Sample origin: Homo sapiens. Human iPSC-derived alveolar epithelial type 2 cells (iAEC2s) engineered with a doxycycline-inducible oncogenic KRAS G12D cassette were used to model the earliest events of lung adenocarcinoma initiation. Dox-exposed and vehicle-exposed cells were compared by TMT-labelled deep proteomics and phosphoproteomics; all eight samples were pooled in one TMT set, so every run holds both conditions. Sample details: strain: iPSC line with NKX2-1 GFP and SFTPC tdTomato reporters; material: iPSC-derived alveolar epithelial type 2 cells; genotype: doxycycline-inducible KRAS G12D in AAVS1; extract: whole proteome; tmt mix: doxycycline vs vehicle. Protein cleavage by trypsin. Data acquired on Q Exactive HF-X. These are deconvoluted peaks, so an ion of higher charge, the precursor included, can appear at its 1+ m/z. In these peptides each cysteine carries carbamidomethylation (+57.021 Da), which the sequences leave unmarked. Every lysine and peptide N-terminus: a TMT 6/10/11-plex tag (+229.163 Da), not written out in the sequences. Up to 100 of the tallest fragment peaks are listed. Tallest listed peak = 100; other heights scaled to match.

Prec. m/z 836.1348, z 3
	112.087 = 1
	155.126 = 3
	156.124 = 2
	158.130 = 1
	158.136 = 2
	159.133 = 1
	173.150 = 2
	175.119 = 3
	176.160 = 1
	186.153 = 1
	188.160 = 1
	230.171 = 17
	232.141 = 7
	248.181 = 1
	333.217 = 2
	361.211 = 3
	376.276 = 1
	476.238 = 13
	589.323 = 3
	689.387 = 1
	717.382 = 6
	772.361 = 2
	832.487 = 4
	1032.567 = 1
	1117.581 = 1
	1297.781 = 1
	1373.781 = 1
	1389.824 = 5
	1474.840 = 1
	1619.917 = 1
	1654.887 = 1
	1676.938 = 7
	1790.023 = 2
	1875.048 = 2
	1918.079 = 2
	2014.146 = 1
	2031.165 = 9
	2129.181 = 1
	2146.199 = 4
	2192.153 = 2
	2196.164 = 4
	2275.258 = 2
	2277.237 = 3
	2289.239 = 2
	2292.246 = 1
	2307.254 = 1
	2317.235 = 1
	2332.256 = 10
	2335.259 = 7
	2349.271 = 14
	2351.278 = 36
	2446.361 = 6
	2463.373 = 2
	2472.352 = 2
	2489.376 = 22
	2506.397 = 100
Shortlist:
  MDLQIGTEKAEKNEGR (99%)
Theoretical neutral mass: 2505.3830 Da
Error: -0.2 ppm
Cleavages seen: 11 of 15
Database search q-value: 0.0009
Protein: Zinc finger protein 638 (ZNF638, Q14966)
Order not fixed by the main ion series: T7-E8, A10-E11, K12-E14
Ions assigned:
mz,ion
112.087,imm(R-NH3)
175.119,y1
230.171,tag ion
232.141,y2
333.217,a1
361.211,b1
476.238,b2
589.323,b3
689.387,a4
717.382,b4
832.487,y5
1032.567,y7
1117.581,b8
1389.824,y8
1474.840,b9
1619.917,y10
1676.938,y11
1790.023,y12
1918.079,y13
2031.165,y14
2129.181,b13-NH3
2275.258,b14
2506.397,p